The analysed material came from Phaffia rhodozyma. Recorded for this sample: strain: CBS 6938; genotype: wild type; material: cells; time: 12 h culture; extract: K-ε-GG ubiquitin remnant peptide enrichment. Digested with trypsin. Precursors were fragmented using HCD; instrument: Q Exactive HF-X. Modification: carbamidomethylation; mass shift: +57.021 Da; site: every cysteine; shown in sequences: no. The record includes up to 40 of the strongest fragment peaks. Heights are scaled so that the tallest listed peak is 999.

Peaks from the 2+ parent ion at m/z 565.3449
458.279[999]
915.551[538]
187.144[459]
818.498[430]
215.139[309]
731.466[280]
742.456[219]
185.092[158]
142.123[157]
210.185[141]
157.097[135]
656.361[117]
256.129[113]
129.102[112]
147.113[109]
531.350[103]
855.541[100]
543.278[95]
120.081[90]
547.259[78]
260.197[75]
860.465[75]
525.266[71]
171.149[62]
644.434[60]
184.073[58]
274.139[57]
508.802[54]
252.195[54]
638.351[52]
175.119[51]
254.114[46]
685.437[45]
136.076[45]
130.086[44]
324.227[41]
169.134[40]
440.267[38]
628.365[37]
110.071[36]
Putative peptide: ITPSSLSAILK
Chance of being right: 99%
Alternatives: none
Modifications: none | Elemental formula: C51H92N12O16 | Monoisotopic mass: 1128.6754 Da | Precursor error: -0.2 ppm | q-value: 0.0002 | Source protein: D-lactate dehydrogenase (A0A0F7STB0) | Location: 34-44 | Organism: Phaffia rhodozyma | Measured neutral mass: 1128.675 Da | Stretches of unproven order: S7-I9
Peak annotations: 129.102 y(1)-18, 130.086 y(1)-17, 147.113 y(1), 157.097 int PS-28, 185.092 int PS, 187.144 a(2), 215.139 b(2), 260.197 y(2), 458.279 y(9)^2, 508.802 y(10)^2, 531.350 y(5), 543.278 int PSSLSA, 644.434 y(6), 731.466 y(7), 818.498 y(8), 915.551 y(9)